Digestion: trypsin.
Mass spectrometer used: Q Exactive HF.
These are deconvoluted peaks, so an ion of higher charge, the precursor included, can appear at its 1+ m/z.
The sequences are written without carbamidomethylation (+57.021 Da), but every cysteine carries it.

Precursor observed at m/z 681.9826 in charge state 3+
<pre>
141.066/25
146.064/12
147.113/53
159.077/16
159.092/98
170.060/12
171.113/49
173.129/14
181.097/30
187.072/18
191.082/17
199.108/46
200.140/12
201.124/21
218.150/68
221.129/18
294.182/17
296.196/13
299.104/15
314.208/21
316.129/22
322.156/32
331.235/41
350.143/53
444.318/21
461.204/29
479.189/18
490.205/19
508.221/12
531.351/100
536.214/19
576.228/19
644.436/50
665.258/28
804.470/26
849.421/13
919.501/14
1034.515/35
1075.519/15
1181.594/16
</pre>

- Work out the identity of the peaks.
  147.11 -> y(1) | 218.15 -> y(2) | 331.24 -> y(3) | 444.32 -> y(4) | 531.35 -> y(5) | 644.44 -> y(6) | 804.47 -> y(7) | 919.50 -> y(8) | 1034.52 -> y(9) | 1181.59 -> y(10) | 187.07 -> b(2) | 536.21 -> b(4) | 665.26 -> b(5) | 200.14 -> y(2)-H2O | 201.12 -> y(2)-NH3 | 314.21 -> y(3)-NH3 | 159.08 -> a(2) | 508.22 -> a(4) | 171.11 -> internal-PT-CO | 181.10 -> internal-PT-H2O | 199.11 -> internal-PT | 316.13 -> internal-WE | 461.20 -> internal-PTFD | 576.23 -> internal-PTFDD | 159.09 -> W immonium

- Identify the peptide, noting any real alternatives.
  {"ADYWEPTFDDCISLLAK": 0.99}

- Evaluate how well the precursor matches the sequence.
  The theoretical value, m/z 681.9838, yields a relative error of -1.7 ppm.

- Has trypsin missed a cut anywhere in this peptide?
  None present.